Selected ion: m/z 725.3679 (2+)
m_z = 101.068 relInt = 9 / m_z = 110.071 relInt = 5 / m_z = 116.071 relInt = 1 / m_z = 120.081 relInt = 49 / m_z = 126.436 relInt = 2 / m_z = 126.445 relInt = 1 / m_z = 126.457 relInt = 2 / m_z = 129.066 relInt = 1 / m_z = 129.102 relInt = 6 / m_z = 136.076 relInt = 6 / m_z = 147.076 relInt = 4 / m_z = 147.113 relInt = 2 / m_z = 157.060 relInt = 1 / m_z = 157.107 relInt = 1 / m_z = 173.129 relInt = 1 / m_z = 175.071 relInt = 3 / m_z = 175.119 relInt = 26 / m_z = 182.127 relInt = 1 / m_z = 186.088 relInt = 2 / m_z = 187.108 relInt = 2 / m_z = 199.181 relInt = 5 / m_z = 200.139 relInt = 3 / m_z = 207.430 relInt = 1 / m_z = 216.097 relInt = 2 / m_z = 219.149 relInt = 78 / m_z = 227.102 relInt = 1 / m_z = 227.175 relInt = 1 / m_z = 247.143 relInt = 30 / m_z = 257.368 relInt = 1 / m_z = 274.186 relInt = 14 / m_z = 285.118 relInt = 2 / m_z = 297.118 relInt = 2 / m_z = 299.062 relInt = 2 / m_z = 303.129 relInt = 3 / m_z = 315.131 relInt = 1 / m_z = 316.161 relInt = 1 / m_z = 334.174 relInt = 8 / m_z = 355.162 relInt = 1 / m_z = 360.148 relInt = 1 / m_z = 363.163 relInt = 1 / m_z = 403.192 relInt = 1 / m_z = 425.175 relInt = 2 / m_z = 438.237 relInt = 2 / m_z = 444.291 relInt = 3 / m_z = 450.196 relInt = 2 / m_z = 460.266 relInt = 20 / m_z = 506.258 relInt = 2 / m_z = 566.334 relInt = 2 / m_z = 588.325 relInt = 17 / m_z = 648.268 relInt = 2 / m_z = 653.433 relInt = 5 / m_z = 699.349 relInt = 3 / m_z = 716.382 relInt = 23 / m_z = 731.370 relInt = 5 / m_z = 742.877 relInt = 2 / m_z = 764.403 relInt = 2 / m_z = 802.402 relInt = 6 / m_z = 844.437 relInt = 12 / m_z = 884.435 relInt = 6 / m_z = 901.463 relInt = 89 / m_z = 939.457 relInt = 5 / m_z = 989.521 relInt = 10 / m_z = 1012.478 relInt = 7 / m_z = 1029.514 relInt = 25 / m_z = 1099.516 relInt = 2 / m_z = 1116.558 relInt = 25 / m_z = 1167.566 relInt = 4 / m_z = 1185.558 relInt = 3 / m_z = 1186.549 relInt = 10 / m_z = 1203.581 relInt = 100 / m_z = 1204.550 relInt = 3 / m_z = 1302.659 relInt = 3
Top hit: FVSSQGQQQWVR
Certainty: confident, 99%
Competing matches: none
Mods: none
Formula: C64H96N20O19
Calculated monoisotopic mass: 1448.7161 Da
Precursor error: +3.6 ppm
Intensity explained: 83%
Bonds covered: 11 of 11
Source protein: Uncharacterized protein (SMACR_00508, A0A8S9A3A0)
Cleavage: one end was not made by the enzyme
Residues the ladder does not order: none
Identified fragments: {"y1": 175.119, "y2": 274.186, "y3": 460.266, "y4": 588.325, "y5": 716.382, "y6": 844.437, "y7": 901.463, "y8": 1029.514, "y9": 1116.558, "y10": 1203.581, "y11": 1302.659, "b2": 247.143, "b3": 334.174, "y1-H2O": 157.107, "y5-NH3": 699.349, "y7-NH3": 884.435, "y9-NH3": 1099.516, "y10-H2O": 1185.558, "y10-NH3": 1186.549, "b3-H2O": 316.161, "b4-H2O": 403.192, "a2": 219.149, "int SS-CO": 147.076, "int SS-H2O": 157.060, "int SS": 175.071, "int QG": 186.088, "int VS": 187.108, "int SQ": 216.097, "int SSQ-H2O": 285.118, "int SSQ": 303.129, "int SSQG": 360.148, "F immonium": 120.081}

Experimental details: This one is from Sordaria macrospora. Experimental condition: strain: R19027 (wild type); genotype: wild type; genome: PRJNA391581; material: mycelium; time: 7 days; medium: BMM liquid medium; method: trypsin digestion, pH 8. Enzyme used for proteolysis: trypsin.